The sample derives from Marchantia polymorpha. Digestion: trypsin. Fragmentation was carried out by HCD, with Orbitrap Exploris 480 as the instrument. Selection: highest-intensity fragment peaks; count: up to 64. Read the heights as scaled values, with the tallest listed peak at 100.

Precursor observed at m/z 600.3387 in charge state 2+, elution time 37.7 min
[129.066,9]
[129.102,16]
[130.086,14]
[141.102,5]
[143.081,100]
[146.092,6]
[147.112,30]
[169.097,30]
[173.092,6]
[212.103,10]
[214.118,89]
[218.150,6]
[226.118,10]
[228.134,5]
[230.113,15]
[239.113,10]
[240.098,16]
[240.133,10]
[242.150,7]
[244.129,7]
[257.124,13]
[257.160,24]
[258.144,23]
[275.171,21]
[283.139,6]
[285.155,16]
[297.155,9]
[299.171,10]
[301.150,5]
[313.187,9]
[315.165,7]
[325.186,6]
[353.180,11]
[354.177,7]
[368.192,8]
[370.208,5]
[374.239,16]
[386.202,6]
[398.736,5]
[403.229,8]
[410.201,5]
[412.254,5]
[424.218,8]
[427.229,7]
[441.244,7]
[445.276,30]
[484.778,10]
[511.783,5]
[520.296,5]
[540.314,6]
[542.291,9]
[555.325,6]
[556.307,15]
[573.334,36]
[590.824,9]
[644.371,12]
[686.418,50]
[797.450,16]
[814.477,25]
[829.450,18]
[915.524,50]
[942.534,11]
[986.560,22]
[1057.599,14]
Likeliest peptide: AAAATQLQAVQK
Estimated probability: 0.99
Theoretical neutral mass: 1198.6670 Da; Error: -3.4 ppm; Cleavages seen: 10 of 11; From protein: peptidylprolyl isomerase (AXG93_3506s1310, A0A176VLL2); Protein positions: 375-386; Order taken from the database: none
Ion assignments: b2 (143.081) | b3 (214.118) | y8 (915.524) | y6 (686.418) | y5 (573.334) | y1 (147.112) | y4 (445.276) | y7 (814.477) | y2-H2O (257.160) | y2-NH3 (258.144) | y9 (986.560) | y2 (275.171) | b4 (285.155) | y3 (374.239) | y7-NH3 (797.450) | y1-H2O (129.102) | int TQ (230.113) | y5-NH3 (556.307) | y1-NH3 (130.086) | y10 (1057.599) | int TQ-H2O (212.103) | y9-H2O^2+ (484.778) | int QAV (299.171) | int AAT-H2O (226.118) | int LQA (313.187) | b5-H2O (368.192) | int AAAT (315.165) | int QLQA (441.244) | int QL (242.150) | int AAT (244.129) | int ATQ-H2O (283.139) | b5 (386.202) | int AT (173.092) | int ATQ (301.150) | int VQ (228.134) | int LQAV (412.254) | y10-H2O^2+ (520.296)
Probable second peptide in the scan: QQIGQAAVNAAK, charge 2, m/z 599.83; its peaks: y2 (218.150) | b2 (257.124) | b3 (370.208) | y4 (403.229) | b4 (427.229) | y7 (644.371) | y9 (829.450) | y10 (942.534)